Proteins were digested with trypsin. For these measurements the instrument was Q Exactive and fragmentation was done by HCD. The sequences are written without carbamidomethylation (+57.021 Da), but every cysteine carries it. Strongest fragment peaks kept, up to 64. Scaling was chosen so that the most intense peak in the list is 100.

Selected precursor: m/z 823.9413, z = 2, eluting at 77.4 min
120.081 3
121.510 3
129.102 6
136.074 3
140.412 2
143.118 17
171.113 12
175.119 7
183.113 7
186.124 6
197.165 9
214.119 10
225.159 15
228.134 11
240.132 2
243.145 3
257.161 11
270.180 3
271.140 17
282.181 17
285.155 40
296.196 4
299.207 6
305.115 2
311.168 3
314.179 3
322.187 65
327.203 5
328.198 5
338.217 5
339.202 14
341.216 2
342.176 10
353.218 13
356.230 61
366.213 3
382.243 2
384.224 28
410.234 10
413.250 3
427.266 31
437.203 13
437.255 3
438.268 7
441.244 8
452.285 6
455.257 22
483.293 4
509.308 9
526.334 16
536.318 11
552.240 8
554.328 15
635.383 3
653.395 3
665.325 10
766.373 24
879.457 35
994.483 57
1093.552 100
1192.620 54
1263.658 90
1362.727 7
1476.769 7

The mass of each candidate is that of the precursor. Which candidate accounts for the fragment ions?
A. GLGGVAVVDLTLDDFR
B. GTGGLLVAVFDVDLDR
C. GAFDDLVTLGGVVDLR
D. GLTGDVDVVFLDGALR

Choice A, GLGGVAVVDLTLDDFR. Matches (b and y ions) = 19 for A, 1 for B, 1 for C and 3 for D.

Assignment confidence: high
Peaks accounted for:
1093.552 → y(9)
1263.658 → y(11)
322.187 → y(2)
356.230 → a(5)
994.483 → y(8)
1192.620 → y(10)
285.155 → b(4)
879.457 → y(7)
427.266 → a(6)
384.224 → b(5)
766.373 → y(6)
455.257 → b(6)
143.118 → a(2)
526.334 → a(7)
554.328 → b(7)
171.113 → b(2)
257.161 → a(4)
228.134 → b(3)
536.318 → b(7)-H2O
665.325 → y(5)
214.119 → int. GGV
552.240 → y(4)
175.119 → y(1)
1476.769 → y(14)
1362.727 → y(12)
327.203 → int. LGGV
270.180 → int. VAV
366.213 → b(5)-H2O
120.081 → immonium F
437.255 → b(6)-H2O
653.395 → b(8)
635.383 → b(8)-H2O